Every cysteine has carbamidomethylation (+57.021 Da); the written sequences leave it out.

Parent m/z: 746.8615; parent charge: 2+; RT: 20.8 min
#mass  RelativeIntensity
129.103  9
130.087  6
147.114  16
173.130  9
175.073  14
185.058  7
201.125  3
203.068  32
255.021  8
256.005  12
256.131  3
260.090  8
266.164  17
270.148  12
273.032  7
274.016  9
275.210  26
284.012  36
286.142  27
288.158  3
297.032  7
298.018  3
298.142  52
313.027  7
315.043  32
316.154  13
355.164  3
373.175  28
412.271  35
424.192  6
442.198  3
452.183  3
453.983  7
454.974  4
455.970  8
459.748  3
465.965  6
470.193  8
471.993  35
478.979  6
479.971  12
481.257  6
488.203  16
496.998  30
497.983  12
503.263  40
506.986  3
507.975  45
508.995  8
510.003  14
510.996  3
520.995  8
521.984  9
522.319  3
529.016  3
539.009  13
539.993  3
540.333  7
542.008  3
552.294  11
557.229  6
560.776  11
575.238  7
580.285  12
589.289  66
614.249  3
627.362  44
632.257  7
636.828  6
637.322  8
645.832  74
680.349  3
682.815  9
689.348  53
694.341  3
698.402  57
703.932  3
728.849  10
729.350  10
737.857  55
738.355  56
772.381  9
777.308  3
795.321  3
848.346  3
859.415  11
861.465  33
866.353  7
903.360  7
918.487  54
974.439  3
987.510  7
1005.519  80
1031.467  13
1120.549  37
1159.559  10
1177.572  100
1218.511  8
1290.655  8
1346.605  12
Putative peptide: DSLGDSGYASQHKK 0.99
Formula: C62H97N19O24
Source protein: Forkhead box protein N3 (FOXN3, O00409)
Taxon: Homo sapiens
Observed mass: 1491.708 Da
Assigned peaks: y1 (147.114); y2 (275.210); y3 (412.271); y4 (540.333); y5 (627.362); y6 (698.402); y7 (861.465); y8 (918.487); y8^2 (459.748); y9 (1005.519); y9^2 (503.263); y10 (1120.549); y10^2 (560.776); y11 (1177.572); y11^2 (589.289); y12 (1290.655); y12^2 (645.832); y13^2 (689.348); b2 (203.068); b3 (316.154); b4 (373.175); b5 (488.203); b6 (575.238); b7 (632.257); b8 (795.321); b9 (866.353); b12 (1218.511); b13 (1346.605); y1-18 (129.103); y1-17 (130.087); y4-18 (522.319); y9-18 (987.510); y11-18 (1159.559); y11-18^2 (580.285); y12-18^2 (636.828); y12-17^2 (637.322); y13-18^2 (680.349); b2-18 (185.058); b3-18 (298.142); b4-18 (355.164); b5-18 (470.193); b6-18 (557.229); b7-18 (614.249); b8-18 (777.308); b9-18 (848.346); a2 (175.073); a3 (288.158); precursor-18^2 (737.857); precursor-17^2 (738.355); internal-SL-28 (173.130); internal-SL (201.125); internal-GDS (260.090); internal-HK (266.164); internal-LGD (286.142); internal-SQHK (481.257)

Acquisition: Sampled organism(s): Homo sapiens. enzyme=trypsin. Dissociation method: HCD.